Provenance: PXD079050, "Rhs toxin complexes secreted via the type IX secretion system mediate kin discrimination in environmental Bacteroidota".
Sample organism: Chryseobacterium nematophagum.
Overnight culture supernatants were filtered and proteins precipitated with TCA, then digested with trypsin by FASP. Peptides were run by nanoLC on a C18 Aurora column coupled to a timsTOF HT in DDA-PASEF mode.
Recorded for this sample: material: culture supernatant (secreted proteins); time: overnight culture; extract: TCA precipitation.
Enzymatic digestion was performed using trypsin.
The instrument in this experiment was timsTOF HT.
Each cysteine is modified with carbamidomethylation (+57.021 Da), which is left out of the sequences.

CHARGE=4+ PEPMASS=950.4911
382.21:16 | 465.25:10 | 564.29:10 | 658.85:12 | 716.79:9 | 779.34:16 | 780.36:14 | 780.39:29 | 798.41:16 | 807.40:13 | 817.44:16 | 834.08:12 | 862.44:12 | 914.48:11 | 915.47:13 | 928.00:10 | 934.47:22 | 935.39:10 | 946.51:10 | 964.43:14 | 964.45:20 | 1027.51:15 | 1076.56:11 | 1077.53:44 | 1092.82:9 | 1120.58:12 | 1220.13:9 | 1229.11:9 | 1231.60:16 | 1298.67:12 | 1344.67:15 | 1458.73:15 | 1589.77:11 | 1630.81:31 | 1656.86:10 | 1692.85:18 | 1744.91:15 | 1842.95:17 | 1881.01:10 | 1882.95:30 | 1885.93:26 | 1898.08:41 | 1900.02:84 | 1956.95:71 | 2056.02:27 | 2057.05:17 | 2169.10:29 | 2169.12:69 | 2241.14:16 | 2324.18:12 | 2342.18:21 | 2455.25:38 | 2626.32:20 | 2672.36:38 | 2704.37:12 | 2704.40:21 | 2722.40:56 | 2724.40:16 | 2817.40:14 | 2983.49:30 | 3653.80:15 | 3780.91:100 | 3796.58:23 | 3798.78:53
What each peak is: y18 = 1956.95; y20 = 2169.12; y26 = 2722.40; b9 = 1077.53; b26 = 2672.36; y23 = 2455.25; b15 = 1630.81; b14++ = 780.39; y19 = 2056.02; y17 = 1885.93; y17-H2O++ = 934.47; y26-H2O = 2704.40; b17 = 1842.95; internal-PGIN = 382.21; y7 = 817.44; b11 = 1231.60; b12 = 1344.67; b13 = 1458.73; b27-H2O = 2817.40; b8 = 964.43; b15-NH3++ = 807.40; y21++ = 1120.58; b24+++ = 834.08; y22-NH3 = 2324.18; y20-NH3++ = 1076.56; y8-H2O = 946.51; y9++ = 564.29
Potential peptides:
  TFDSDREILPGINTALVAGHTPGHTAYFLENGKEK 0.90
Modifications: none
Formula: C169H260N46O54
Calculated mass: 3797.9013 Da
Share of listed intensity explained: 46%
From protein: MBL fold metallo-hydrolase (D1632_16035, A0A3M7L8J4)
Residues: 207-241
Protein's organism: Chryseobacterium nematophagum